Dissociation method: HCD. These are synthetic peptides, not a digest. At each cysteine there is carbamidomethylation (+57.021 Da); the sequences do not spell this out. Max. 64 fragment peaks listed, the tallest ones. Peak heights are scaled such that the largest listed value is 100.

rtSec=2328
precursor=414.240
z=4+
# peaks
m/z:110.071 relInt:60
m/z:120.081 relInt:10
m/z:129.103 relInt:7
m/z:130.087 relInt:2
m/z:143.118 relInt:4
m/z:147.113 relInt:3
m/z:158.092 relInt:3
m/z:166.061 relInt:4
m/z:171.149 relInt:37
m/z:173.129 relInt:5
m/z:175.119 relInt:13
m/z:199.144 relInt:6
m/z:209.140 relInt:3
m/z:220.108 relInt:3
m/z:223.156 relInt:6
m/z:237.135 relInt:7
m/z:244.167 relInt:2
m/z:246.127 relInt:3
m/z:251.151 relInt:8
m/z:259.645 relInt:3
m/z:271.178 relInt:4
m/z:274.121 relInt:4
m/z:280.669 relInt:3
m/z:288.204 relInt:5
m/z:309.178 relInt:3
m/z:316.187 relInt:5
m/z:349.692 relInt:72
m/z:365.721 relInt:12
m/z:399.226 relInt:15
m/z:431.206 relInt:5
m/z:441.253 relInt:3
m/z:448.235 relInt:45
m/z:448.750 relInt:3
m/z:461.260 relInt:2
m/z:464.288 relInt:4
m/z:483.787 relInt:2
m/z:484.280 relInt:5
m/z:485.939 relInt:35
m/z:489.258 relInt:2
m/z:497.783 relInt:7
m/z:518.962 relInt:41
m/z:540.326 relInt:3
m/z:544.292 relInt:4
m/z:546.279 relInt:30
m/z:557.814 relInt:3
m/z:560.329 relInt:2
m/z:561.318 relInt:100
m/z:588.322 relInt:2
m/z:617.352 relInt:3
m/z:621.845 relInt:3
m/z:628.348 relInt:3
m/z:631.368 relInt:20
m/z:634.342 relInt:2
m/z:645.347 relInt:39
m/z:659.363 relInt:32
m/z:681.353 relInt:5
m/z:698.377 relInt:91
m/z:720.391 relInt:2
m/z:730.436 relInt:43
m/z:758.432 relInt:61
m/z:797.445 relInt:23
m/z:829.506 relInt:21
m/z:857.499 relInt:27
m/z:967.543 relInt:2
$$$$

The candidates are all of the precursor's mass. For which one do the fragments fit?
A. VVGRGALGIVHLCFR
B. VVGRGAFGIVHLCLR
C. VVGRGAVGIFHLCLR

The answer is VVGRGAFGIVHLCLR, option B. Compare the matched b and y ions: 7 for A, 17 for B and 12 for C.

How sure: high
Peaks accounted for: 110.071 H immonium | 120.081 F immonium | 158.092 y1-NH3 | 171.149 a2 | 175.119 y1 | 199.144 b2 | 209.140 VH-CO internal | 223.156 HL-CO internal | 237.135 VH internal | 246.127 LC-CO internal | 251.151 HL internal | 271.178 y2-NH3 | 274.121 LC internal | 288.204 y2 | 349.692 y5++ | 399.226 y6++ | 431.206 y3-NH3 | 448.235 y3 | 484.280 y8++ | 485.939 y13+++ | 518.962 y14+++ | 540.326 b6 | 544.292 y4-NH3 | 557.814 y9++ | 561.318 y4 | 621.845 y11++ | 681.353 y5-NH3 | 698.377 y5 | 797.445 y6 | 829.506 a9 | 857.499 b9 | 967.543 y8